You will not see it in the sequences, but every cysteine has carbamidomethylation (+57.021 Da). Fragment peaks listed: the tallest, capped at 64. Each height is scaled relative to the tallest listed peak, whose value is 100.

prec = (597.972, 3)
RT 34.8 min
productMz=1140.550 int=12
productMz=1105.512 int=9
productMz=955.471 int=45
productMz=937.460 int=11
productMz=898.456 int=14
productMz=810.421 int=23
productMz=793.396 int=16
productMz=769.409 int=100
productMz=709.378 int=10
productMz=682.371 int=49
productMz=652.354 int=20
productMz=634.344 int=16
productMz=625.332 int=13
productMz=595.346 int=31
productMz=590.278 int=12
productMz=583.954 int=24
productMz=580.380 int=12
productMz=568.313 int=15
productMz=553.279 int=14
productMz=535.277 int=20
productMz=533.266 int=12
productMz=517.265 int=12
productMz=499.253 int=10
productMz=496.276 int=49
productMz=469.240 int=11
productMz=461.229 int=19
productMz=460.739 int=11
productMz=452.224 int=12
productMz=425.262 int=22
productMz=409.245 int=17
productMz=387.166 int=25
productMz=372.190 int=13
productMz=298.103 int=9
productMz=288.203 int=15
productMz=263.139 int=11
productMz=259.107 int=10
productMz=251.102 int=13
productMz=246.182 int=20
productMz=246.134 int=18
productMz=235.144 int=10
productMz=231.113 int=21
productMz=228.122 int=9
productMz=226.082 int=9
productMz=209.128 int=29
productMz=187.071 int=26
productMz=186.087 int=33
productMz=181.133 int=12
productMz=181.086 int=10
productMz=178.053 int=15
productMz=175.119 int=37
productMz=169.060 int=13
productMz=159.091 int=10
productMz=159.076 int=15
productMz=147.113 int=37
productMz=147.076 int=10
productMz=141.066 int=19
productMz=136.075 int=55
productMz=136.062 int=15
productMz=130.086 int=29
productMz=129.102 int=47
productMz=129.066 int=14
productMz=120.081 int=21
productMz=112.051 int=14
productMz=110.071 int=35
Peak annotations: {"129.10": "y(1)-H2O", "130.09": "y(1)-NH3", "136.08": "Y immonium", "147.11": "y(1)", "159.08": "GE-CO internal", "169.06": "GE-H2O internal", "186.09": "GQ internal", "187.07": "GE internal", "235.14": "VY-CO internal", "246.18": "y(2)", "251.10": "SY internal", "263.14": "VY internal", "409.25": "y(3)", "469.24": "y(9)-H2O++", "496.28": "y(4)", "533.27": "y(10)-H2O++", "535.28": "b(3)-H2O", "553.28": "b(3)", "590.28": "b(10)-H2O++", "595.35": "y(5)", "634.34": "b(4)-H2O", "652.35": "b(4)", "682.37": "y(6)", "709.38": "b(5)", "769.41": "y(7)", "898.46": "y(8)", "937.46": "y(9)-H2O", "955.47": "y(9)", "1140.55": "y(11)"}
Possible identities: {"K(+162.05)VYVGQGESSVSYVK": 0.85}
Modified residues: a hexose on K1
Theoretical neutral mass: 1790.8938 Da
Intensity explained: 57%
Bonds covered: 12 of 14

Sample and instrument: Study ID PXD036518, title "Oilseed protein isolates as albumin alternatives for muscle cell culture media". Sample conditions: organism: Brassica napus; material: rapeseed protein isolate; extract: alkaline extraction, acid precipitation, soluble at pH 7.2, ultrafiltration 3 kDa. For digestion, trypsin was used. These are HCD spectra acquired on Orbitrap Exploris 480.